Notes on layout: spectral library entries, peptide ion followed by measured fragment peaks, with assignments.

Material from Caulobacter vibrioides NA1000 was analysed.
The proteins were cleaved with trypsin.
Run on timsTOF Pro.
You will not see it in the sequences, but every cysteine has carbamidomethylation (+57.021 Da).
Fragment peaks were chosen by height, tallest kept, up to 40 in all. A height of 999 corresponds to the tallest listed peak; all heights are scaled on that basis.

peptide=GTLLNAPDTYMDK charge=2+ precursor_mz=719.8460
254.148 366 b3-H2O
272.159 107 b3
342.222 58
369.174 49
385.248 221 b4
391.198 60
393.181 65 y3
436.248 51
440.216 81
454.268 90
459.181 48
464.252 50
477.202 68
482.257 168 b5-NH3
532.238 63
533.268 137
535.289 76
542.328 68 a6
552.300 274
557.243 76
570.323 168 b6
608.239 67 int PDTYM
646.349 107
657.290 129 y5
723.257 111
759.431 65
759.445 59
772.314 67 y6
869.367 973 y7
872.378 106
940.407 507 y8
976.494 203
1037.426 82 y9-NH3
1048.525 49
1054.448 999 y9
1104.541 89
1167.537 393 y10
1267.613 213
1420.677 209
1440.746 226
Certainty: almost certain